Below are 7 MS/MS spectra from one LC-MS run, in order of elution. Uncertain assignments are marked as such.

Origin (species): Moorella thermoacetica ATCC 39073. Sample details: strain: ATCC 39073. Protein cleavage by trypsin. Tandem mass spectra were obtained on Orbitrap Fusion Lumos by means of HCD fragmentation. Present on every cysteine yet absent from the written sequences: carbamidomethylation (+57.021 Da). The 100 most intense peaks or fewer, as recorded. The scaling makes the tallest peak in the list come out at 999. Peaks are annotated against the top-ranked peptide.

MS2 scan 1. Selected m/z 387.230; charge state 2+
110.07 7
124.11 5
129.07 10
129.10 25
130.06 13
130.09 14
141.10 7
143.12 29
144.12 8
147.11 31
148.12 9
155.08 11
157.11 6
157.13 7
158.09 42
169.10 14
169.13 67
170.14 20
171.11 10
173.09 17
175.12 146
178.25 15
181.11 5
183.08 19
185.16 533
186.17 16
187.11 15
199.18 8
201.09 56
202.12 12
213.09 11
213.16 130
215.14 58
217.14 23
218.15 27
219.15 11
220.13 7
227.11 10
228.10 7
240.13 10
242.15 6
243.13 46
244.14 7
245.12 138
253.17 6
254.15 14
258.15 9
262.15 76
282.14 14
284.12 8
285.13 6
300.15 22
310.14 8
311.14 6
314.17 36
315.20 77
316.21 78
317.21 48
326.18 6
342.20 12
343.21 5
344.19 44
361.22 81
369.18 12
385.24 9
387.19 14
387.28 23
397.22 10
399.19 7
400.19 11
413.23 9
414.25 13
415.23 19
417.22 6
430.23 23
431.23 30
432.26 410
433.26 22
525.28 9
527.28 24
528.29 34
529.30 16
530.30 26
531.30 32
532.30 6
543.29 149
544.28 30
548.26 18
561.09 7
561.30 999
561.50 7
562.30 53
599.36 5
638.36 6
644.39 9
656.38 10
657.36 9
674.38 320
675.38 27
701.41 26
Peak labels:
| m/z | ion |
|---|---|
| 175.12 | y1 |
| 262.15 | y2 |
| 361.22 | y3 |
| 432.26 | y4 |
| 561.30 | y5 |
| 674.38 | y6 |
| 213.16 | b2 |
| 342.20 | b3 |
| 157.11 | y1-H2O |
| 158.09 | y1-NH3 |
| 244.14 | y2-H2O |
| 245.12 | y2-NH3 |
| 343.21 | y3-H2O |
| 344.19 | y3-NH3 |
| 414.25 | y4-H2O |
| 415.23 | y4-NH3 |
| 543.29 | y5-H2O |
| 544.28 | y5-NH3 |
| 656.38 | y6-H2O |
| 657.36 | y6-NH3 |
| 185.16 | a2 |
| 143.12 | int(AV-CO) |
| 169.10 | int(VS-H2O) |
| 171.11 | int(AV) |
| 173.09 | int(EA-CO) |
| 183.08 | int(EA-H2O) |
| 187.11 | int(VS) |
| 201.09 | int(EA) |
| 215.14 | int(LE-CO) |
| 240.13 | int(AVS-H2O) |
| 243.13 | int(LE) |
| 258.15 | int(AVS) |
| 282.14 | int(EAV-H2O) |
| 300.15 | int(EAV) |
| 314.17 | int(LEA) |
| 387.19 | int(EAVS) |
| 144.12 | int(AV-CO) iso1 |
| 186.17 | a2 iso1 |
| 433.26 | y4 iso1 |
| 562.30 | y5 iso1 |
| 675.38 | y6 iso1 |
Top candidate: VLEAVSR
Confidence: 0.99
Modifications: none | Backbone bonds with an ion: 6 of 6 | Observed mass: 772.445 Da | Residues the ladder does not order: none
Likely co-fragmented peptide: AGIVDPAK, 2+, precursor 385.72. Ions: b2 129.07, y1 147.11, y2 218.15, b3 242.15, y3 315.20, y4 430.23, y5 529.30

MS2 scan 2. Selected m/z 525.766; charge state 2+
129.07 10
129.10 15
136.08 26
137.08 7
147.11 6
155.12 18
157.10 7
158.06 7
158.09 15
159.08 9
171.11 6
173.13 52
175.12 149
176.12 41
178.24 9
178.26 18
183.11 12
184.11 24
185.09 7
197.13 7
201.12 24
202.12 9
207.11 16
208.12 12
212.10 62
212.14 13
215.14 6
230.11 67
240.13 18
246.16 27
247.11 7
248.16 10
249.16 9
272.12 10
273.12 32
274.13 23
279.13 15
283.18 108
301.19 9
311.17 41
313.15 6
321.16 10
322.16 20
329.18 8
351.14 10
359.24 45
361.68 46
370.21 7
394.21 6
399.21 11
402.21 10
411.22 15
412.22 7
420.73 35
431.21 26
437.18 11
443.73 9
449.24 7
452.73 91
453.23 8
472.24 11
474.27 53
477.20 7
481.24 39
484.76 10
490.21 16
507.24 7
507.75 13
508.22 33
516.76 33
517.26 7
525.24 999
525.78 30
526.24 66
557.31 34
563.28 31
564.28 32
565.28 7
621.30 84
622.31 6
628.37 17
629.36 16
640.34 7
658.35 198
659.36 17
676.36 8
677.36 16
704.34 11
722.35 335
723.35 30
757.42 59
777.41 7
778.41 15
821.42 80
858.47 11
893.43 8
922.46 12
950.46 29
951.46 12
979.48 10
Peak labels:
| m/z | ion |
|---|---|
| 175.12 | y1 |
| 246.16 | y2 |
| 359.24 | y3 |
| 474.27 | y4 |
| 621.30 | y5 |
| 722.35 | y6 |
| 361.68 | y6++ |
| 821.42 | y7 |
| 411.22 | y7++ |
| 922.46 | y8 |
| 129.07 | b2 |
| 230.11 | b3 |
| 329.18 | b4 |
| 158.09 | y1-NH3 |
| 557.31 | y5-CH4SO |
| 658.35 | y6-CH4SO |
| 704.34 | y6-H2O |
| 757.42 | y7-CH4SO |
| 402.21 | y7-H2O++ |
| 858.47 | y8-CH4SO |
| 452.73 | y8-H2O++ |
| 481.24 | y9-H2O++ |
| 212.10 | b3-H2O |
| 311.17 | b4-H2O |
| 202.12 | a3 |
| 301.19 | a4 |
| 516.76 | parent-H2O++ |
| 159.08 | int(GT) |
| 173.13 | int(TV-CO) |
| 183.11 | int(TV-H2O) |
| 201.12 | int(TV) |
| 477.20 | int(TM(ox)DI) |
| 176.12 | y1 iso1 |
| 453.23 | y8-H2O++ iso1 |
| 622.31 | y5 iso1 |
| 659.36 | y6-CH4SO iso1 |
| 723.35 | y6 iso1 |
Top candidate: AGTVTM(ox)DIAR
Confidence: 0.99
Modifications: oxidation on M6 | Backbone bonds with an ion: 8 of 9 | Observed mass: 1049.517 Da | Residues the ladder does not order: A1-G2

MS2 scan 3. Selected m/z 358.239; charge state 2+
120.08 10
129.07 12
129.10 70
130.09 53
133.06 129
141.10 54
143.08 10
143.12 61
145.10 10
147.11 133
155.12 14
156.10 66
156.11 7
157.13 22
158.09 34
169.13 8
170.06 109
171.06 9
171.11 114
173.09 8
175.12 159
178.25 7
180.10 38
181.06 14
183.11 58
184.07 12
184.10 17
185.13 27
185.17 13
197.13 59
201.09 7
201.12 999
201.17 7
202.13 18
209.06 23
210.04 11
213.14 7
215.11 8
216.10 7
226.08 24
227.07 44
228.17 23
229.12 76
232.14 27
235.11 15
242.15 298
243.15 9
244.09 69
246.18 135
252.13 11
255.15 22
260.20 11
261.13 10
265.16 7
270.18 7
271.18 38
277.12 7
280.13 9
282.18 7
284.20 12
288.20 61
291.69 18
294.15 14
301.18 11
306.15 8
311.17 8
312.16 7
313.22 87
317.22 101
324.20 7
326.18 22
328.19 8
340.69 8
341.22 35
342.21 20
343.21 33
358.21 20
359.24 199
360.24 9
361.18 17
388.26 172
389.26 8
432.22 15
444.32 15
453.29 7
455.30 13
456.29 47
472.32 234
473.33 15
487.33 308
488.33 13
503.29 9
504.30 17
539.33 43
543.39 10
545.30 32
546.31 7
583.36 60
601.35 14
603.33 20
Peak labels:
| m/z | ion |
|---|---|
| 147.11 | y1 |
| 260.20 | y2 |
| 444.32 | y4 |
| 543.39 | y5 |
| 173.09 | b2 |
| 129.10 | y1-H2O |
| 130.09 | y1-NH3 |
| 145.10 | a2 |
Top candidate: ATVALIK
Confidence: 0.70
Next best: ITGAIIK (confidence 0.20)
Observed mass: 714.463 Da
Likely co-fragmented peptide: DIVAAVK, 2+, precursor 358.22. Ions: b2 229.12, y2 246.18, y3 317.22, b3 328.19, y4 388.26, y5 487.33

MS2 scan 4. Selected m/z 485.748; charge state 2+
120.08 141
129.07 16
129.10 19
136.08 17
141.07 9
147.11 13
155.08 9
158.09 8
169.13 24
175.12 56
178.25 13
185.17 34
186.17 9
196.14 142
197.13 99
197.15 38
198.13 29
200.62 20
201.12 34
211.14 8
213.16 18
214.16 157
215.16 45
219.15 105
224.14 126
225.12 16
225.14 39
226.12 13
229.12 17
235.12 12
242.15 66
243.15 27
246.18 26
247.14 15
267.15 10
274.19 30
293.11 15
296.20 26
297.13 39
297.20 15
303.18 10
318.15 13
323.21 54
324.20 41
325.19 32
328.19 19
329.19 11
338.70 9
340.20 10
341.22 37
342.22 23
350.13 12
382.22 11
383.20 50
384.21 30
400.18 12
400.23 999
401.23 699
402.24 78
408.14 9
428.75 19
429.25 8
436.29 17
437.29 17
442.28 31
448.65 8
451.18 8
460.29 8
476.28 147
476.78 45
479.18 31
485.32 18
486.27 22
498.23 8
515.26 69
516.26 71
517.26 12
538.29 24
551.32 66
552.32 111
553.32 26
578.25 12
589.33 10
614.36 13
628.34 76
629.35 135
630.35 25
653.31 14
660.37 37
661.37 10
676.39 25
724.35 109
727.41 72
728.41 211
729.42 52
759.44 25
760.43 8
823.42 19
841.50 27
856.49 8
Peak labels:
| m/z | ion |
|---|---|
| 147.11 | y1 |
| 246.18 | y2 |
| 538.29 | y4 |
| 653.31 | y5 |
| 724.35 | y6 |
| 823.42 | y7 |
| 247.14 | b2 |
| 129.10 | y1-H2O |
| 219.15 | a2 |
| 120.08 | F immonium |
| 136.08 | Y immonium |
Top candidate: FVADYEVK
Confidence: 0.90
Modifications: none | Backbone bonds with an ion: 6 of 7 | Observed mass: 969.481 Da | Residues the ladder does not order: Y5-E6
Likely co-fragmented peptide: QLVLDPGAR, 2+, precursor 484.78. Ions: y1 175.12, b2 242.15, y3 303.18, b3 341.22, y4 400.23, y5 515.26, y6 628.34, y7 727.41

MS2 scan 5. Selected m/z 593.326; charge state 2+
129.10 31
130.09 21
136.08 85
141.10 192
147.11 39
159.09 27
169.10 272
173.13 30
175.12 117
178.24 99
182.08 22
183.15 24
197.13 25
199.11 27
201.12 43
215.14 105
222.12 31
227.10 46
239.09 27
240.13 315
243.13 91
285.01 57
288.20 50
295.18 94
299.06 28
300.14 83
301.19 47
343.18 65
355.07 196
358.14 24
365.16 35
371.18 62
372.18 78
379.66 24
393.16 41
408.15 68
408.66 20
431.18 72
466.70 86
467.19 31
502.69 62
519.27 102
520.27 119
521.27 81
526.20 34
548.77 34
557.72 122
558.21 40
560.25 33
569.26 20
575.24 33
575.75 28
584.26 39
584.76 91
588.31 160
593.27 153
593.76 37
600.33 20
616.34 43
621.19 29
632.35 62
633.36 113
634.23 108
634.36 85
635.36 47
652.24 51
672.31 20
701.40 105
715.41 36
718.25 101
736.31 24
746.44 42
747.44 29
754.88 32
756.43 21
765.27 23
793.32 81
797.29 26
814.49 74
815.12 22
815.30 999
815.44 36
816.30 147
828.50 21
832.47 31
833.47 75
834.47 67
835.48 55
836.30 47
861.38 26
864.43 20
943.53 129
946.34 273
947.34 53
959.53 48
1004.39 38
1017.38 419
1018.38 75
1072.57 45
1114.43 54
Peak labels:
| m/z | ion |
|---|---|
| 175.12 | y1 |
| 288.20 | y2 |
| 588.31 | y5 |
| 701.40 | y6 |
| 814.49 | y7 |
| 943.53 | y8 |
| 1072.57 | y9 |
| 243.13 | b2 |
| 372.18 | b3 |
| 215.14 | a2 |
Top candidate: IEELLGQDLR
Confidence: 0.90
Modifications: none | Backbone bonds with an ion: 7 of 9 | Observed mass: 1184.637 Da | Residues the ladder does not order: G6-D8

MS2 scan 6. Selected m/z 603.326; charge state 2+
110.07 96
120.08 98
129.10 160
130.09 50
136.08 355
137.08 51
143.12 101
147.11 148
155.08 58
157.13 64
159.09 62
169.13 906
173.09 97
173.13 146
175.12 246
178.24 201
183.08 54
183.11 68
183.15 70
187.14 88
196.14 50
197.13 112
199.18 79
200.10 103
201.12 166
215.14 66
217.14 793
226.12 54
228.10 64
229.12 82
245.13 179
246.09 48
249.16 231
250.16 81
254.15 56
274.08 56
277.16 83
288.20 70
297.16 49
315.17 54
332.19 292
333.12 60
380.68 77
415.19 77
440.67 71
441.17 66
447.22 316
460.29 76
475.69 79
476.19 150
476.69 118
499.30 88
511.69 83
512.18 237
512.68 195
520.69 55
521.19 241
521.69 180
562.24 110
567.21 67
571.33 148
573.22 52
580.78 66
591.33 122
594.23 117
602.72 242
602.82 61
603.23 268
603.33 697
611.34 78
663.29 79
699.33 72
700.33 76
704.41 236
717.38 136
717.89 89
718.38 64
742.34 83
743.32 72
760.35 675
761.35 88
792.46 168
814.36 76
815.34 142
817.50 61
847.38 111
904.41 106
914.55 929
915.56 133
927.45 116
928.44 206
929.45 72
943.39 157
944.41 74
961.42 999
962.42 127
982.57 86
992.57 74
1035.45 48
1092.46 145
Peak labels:
| m/z | ion |
|---|---|
| 175.12 | y1 |
| 460.29 | y4 |
| 591.33 | y5 |
| 704.41 | y6 |
| 817.50 | y7 |
| 914.55 | y8 |
| 274.08 | b3-H2O |
| 571.33 | parent-CH4SO++ |
| 915.56 | y8 iso1 |
Top candidate: GSM(ox)PILMLTAR
Confidence: 0.90
Modifications: oxidation on M3 | Backbone bonds with an ion: 6 of 10 | Observed mass: 1204.637 Da | Residues the ladder does not order: G1-M3, L8-A10

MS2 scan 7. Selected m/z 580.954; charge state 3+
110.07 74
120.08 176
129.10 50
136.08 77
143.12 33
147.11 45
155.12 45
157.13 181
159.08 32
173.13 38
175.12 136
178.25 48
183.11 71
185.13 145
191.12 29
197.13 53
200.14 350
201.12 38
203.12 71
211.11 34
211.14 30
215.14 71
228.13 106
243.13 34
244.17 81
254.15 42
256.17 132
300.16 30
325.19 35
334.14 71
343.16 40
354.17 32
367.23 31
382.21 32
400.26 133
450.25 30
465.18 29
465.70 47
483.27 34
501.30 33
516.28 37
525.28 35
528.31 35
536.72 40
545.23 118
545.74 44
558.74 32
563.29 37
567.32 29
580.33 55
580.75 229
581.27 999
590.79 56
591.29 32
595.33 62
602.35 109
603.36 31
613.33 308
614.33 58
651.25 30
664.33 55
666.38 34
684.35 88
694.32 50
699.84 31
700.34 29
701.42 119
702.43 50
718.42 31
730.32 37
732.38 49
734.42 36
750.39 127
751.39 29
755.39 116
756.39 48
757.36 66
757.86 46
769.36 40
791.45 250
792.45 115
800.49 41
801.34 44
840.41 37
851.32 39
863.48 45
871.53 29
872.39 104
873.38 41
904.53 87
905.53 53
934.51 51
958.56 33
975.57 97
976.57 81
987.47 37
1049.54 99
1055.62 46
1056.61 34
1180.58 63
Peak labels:
| m/z | ion |
|---|---|
| 147.11 | y1 |
| 244.17 | y2 |
| 516.28 | y6 |
| 613.33 | y7 |
| 750.39 | y8 |
| 863.48 | y9 |
| 934.51 | y10 |
| 1049.54 | y11 |
| 525.28 | y11++ |
| 1180.58 | y12 |
| 590.79 | y12++ |
| 664.33 | y13++ |
| 699.84 | y14++ |
| 757.36 | y15++ |
| 228.13 | b2 |
| 343.16 | b3 |
| 129.10 | y1-H2O |
| 595.33 | y7-H2O |
| 732.38 | y8-H2O |
| 211.11 | b2-NH3 |
| 200.14 | a2 |
| 300.16 | int(LDA) |
| 334.14 | int(DAF) |
| 465.18 | int(DAFM) |
| 110.07 | H immonium |
| 120.08 | F immonium |
| 591.29 | y12++ iso1 |
| 614.33 | y7 iso1 |
| 700.34 | y14++ iso1 |
| 757.86 | y15++ iso1 |
Top candidate: NLDAFMDAIHPGGGTPK
Confidence: 0.99
Modifications: none | Backbone bonds with an ion: 12 of 16 | Observed mass: 1739.840 Da | Residues the ladder does not order: N1-L2, G12-T15